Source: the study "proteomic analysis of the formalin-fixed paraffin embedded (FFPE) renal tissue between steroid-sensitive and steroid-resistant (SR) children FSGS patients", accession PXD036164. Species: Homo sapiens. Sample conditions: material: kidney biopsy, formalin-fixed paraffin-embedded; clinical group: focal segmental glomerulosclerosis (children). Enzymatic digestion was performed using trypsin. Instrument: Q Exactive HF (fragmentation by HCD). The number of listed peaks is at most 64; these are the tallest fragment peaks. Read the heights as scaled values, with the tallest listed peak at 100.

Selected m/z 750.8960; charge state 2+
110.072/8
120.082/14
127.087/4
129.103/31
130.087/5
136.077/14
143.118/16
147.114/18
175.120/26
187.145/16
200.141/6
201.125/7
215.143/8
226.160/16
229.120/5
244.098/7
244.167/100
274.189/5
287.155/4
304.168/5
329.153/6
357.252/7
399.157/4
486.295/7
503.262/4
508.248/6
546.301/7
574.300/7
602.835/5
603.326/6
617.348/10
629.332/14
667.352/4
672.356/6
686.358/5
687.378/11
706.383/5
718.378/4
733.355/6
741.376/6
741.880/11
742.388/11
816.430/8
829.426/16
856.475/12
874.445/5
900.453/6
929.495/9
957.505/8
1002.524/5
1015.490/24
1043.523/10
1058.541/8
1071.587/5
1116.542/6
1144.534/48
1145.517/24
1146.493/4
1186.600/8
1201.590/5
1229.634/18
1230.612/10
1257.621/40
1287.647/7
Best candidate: FRLEAPDADELPK (confidence 99%)
Chemical formula: C67H105N17O22; Matched intensity: 49%; Bond coverage: 7 of 12; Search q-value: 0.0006; Protein: Aconitate hydratase, mitochondrial (ACO2, Q99798); Organism: Homo sapiens; Precursor neutral mass: 1499.777 Da; Stretches of unproven order: F1-E4, P6-D7, A8-D9
Explained peaks: 244.167 (y2) | 1144.534 (b10) | 1257.621 (b11) | 129.103 (y1-18) | 1015.490 (b9) | 147.114 (y1) | 829.426 (b7) | 120.082 (immonium F) | 742.388 (prec-18^2+ isotope) | 741.880 (prec-18^2+) | 617.348 (b5) | 357.252 (y3) | 546.301 (b4) | 486.295 (y4) | 508.248 (b9^2+) | 672.356 (y6) | 1116.542 (a10) | 130.087 (y1-17) | 287.155 (b2-17)